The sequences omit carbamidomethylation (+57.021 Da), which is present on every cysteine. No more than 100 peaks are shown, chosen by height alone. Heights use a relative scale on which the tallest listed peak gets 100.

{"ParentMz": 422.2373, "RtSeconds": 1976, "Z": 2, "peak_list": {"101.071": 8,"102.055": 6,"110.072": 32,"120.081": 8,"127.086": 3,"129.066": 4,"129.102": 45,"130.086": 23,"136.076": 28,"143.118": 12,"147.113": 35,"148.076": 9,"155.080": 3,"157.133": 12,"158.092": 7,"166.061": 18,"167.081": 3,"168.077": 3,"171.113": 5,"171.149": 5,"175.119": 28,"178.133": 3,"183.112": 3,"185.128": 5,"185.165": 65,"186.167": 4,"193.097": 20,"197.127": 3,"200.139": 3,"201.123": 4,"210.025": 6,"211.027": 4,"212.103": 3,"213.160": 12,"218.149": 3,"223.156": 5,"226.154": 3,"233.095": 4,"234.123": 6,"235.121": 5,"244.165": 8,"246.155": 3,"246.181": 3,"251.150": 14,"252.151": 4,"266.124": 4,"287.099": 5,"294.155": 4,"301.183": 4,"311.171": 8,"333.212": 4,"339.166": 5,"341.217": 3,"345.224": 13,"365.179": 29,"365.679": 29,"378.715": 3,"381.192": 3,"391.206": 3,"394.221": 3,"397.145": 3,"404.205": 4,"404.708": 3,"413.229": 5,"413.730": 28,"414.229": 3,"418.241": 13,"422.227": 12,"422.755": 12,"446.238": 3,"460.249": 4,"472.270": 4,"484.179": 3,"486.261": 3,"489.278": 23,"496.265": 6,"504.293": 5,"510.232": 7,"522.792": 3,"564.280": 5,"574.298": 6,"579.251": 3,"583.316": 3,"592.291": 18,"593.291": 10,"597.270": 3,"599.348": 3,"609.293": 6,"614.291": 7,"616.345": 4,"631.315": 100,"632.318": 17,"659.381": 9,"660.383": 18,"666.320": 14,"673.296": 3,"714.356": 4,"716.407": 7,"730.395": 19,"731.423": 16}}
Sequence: LVGNDVAR
Match probability: 99%
Lower-ranked matches: none close
Modified residues: none
Precursor error: -1.1 ppm
Explained intensity: 32%
Cleavages seen: 7 of 7
Protein: Lipoprotein lipase (Lpl, P11152)
Protein positions: 130-137
Taxon: Mus musculus
Annotated peaks: 631.315 y6; 185.165 a2; 413.730 precursor-NH3²⁺; 175.119 y1; 730.395 y7; 632.318 y6 iso1; 345.224 y3; 213.160 b2; 614.291 y6-NH3; 158.092 y1-NH3; 574.298 y5; 287.099 internal GND; 413.229 precursor-H2O²⁺; 460.249 y4; 186.167 a2 iso1; 414.229 precursor-NH3²⁺ iso1; 246.155 y2
Probable second peptide in the scan: LAYRPPK, charge 2, m/z 422.76; its peaks: 147.113 y1; 185.128 b2; 244.165 y2; 341.217 y3; 504.293 b4; 660.383 y5; 731.423 y6

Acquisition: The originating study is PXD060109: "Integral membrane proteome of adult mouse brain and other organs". Biological source: Mus musculus. The sample: genotype: wild type; material: lung; extract: integral membrane fraction (carbonate-extracted); time: adult. Enzymatic digestion was performed using trypsin.